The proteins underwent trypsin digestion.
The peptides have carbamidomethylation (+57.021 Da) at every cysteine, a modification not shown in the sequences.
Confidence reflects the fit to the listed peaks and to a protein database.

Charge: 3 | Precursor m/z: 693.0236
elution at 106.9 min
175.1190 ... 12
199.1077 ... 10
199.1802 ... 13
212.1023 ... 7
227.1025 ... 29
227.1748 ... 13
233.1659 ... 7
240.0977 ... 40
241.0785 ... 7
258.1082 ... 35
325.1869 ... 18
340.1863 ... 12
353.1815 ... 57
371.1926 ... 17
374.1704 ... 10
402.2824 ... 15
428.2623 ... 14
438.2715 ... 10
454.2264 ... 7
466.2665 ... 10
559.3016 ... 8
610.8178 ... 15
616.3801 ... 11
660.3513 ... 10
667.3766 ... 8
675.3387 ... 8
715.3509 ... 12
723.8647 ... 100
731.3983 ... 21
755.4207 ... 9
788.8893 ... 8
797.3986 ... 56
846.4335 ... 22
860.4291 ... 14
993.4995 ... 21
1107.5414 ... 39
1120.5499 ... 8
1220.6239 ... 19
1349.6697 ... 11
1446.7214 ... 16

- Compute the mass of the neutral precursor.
  M = (m/z − 1.00728) × 3 = 2076.049 Da.

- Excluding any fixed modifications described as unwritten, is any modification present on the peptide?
  No, there is none to report.

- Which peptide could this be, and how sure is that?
  EQLIFPEINFDDVDKVR (confidence 99%)

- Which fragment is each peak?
  723.8647 = y12^2+, 353.1815 = b3-H2O, 797.3986 = y13^2+, 240.0977 = b2-H2O, 1107.5414 = y9, 258.1082 = b2, 227.1025 = int. PE, 846.4335 = y7, 731.3983 = y6, 993.4995 = y8, 1220.6239 = y10, 371.1926 = b3, 1446.7214 = y12, 402.2824 = y3, 610.8178 = y10^2+, 199.1802 = int. LI-CO, 227.1748 = int. LI, 175.1190 = y1, 340.1863 = int. PEI, 715.3509 = y12-NH3^2+, 616.3801 = y5, 1349.6697 = y11, 374.1704 = int. FPE, 199.1077 = int. PE-CO, 466.2665 = b4-H2O, 788.8893 = y13-NH3^2+, 675.3387 = y11^2+, 241.0785 = b2-NH3, 454.2264 = int. PEIN

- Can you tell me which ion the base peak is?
  m/z 723.8647 is labelled y12^2+, which refers to the last 12 residues (PEINFDDVDKVR), charge 2+.

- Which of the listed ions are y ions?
  y1, y3, y5, y6, y7, y8, y9, y10, y11, y12 and y13.